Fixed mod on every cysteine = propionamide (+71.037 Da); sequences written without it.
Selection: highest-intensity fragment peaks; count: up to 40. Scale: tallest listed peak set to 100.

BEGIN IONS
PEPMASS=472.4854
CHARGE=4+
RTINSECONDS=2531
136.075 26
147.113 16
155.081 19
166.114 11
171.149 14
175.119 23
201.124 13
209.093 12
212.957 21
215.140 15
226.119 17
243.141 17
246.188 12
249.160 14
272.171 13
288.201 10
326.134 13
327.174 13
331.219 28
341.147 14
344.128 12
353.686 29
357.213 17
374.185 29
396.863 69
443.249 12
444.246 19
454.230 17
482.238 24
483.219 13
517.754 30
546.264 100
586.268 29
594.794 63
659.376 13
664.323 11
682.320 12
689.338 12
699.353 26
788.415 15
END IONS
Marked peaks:
Imm-Y: 136.075
internal PG: 155.081
y2^2: 166.114
y1: 175.119
b2-NH3: 226.119
b2: 243.141
y2: 331.219
internal MPD: 344.128
y5^2: 353.686
b3: 374.185
y11^3: 396.863
y8^2: 482.238
internal PGAAGE: 483.219
y9^2: 517.754
y10^2: 546.264
b5: 586.268
y11^2: 594.794
b6-NH3: 682.320
y5-NH3: 689.338
b6: 699.353
Call: NKMPDLPGAAGEPYDRR (99%)
Bonds covered: 10 of 16 | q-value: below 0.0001 | Order not shown by the fragments: N1-K2, P4-D5, A10-E12, P13-D15

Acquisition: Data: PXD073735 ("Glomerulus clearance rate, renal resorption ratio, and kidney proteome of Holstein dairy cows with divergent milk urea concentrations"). Taxonomy: Bos taurus. Sample conditions: strain: German Holstein; material: kidney cortex and medulla; medium: total mixed ration, 15% crude protein. The digest was prepared with trypsin. Measurements were performed with Q Exactive HF as the instrument.